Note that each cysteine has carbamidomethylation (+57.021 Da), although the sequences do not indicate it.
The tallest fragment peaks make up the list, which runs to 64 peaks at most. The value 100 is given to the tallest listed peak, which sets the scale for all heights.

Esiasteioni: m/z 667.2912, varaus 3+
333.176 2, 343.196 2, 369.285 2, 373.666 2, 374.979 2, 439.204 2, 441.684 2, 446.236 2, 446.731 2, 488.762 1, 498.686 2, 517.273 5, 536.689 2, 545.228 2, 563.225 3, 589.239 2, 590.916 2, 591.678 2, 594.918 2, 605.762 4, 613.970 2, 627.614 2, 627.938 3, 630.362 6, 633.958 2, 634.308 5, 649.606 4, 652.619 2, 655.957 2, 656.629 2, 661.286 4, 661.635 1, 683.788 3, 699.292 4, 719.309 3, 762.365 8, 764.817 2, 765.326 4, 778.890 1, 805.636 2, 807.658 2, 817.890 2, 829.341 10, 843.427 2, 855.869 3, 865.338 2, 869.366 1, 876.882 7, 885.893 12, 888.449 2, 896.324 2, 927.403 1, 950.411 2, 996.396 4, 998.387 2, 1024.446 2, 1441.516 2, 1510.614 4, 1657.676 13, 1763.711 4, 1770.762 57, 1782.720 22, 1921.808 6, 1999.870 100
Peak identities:
| m/z | ion |
|---|---|
| 333.176 | y3 |
| 764.817 | y13++ |
| 1657.676 | y14 |
| 829.341 | y14++ |
| 1770.762 | y15 |
| 885.893 | y15++ |
| 343.196 | b4 |
| 1024.446 | b10 |
| 1510.614 | y13-H2O |
| 876.882 | y15-H2O++ |
| 661.286 | prec-H2O+++ |
| 1999.870 | prec |
Shortlist:
#1 GTAIEYATGCDIDWNEGK 85%
Molecular formula: C85H126N22O32S
Theoretical neutral mass: 1998.8629 Da
Mass error: -5.6 ppm
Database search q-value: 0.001
Protein's organism: Mus musculus
Neutral mass: 1998.852 Da

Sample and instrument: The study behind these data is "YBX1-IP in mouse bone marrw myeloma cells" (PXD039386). The sample was prepared from Mus musculus. Conditions of this sample: material: bone marrow myeloma cells; treatment: immunoprecipitation with anti-YBX1 antibody; extract: YBX1 immunoprecipitate, in-gel trypsin digest. The protease here was trypsin. The instrument was Q Exactive HF, and the fragmentation method was CID.